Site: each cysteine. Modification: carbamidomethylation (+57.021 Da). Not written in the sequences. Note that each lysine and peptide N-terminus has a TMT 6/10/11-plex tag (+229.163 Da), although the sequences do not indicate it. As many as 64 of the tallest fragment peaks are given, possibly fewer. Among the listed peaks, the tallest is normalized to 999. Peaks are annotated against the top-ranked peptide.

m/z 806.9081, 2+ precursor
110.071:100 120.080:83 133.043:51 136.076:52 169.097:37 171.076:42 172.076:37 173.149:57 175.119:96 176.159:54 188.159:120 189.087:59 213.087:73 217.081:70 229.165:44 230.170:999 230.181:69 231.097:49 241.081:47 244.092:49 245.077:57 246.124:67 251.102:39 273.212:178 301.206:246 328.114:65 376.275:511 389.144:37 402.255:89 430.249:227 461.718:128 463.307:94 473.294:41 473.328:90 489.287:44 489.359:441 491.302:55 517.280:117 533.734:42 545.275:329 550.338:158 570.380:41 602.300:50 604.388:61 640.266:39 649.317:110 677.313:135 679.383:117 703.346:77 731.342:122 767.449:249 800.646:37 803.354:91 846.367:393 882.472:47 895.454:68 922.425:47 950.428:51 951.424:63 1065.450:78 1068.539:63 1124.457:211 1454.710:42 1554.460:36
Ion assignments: imm. Y = 136.076, internal ED-CO = 217.081, cleaved tag = 230.170, internal ED = 245.077, a1 = 273.212, b1 = 301.206, y1 = 376.275, a2 = 402.255, b2 = 430.249, y2 = 489.359, a3 = 517.280, b3 = 545.275, b4 = 602.300, y3 = 604.388, a5 = 703.346, b5 = 731.342, y4 = 767.449, b6 = 846.367, y5 = 882.472, y7 = 1068.539, b8 = 1124.457
Proposed sequence: AEDGEN[+0.9840]YDIK (near certain)
Monoisotopic mass: 1611.8034 Da | Error: -1.1 ppm | Intensity explained: 61% | Bond coverage: 9 of 9 | From protein: Tubulin-specific chaperone A (TBCA, O75347) | Species: Homo sapiens | Neutral mass: 1611.802 Da | Order not fixed by the main ion series: none

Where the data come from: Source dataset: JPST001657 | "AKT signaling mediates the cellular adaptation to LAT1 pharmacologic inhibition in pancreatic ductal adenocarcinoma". The sample derives from Homo sapiens. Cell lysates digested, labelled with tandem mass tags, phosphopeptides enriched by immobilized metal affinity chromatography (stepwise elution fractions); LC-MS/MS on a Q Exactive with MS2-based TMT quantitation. Recorded for this sample: strain: MIA PaCa-2; material: cells. Protease for the digest: trypsin. The instrument in this experiment was Q Exactive.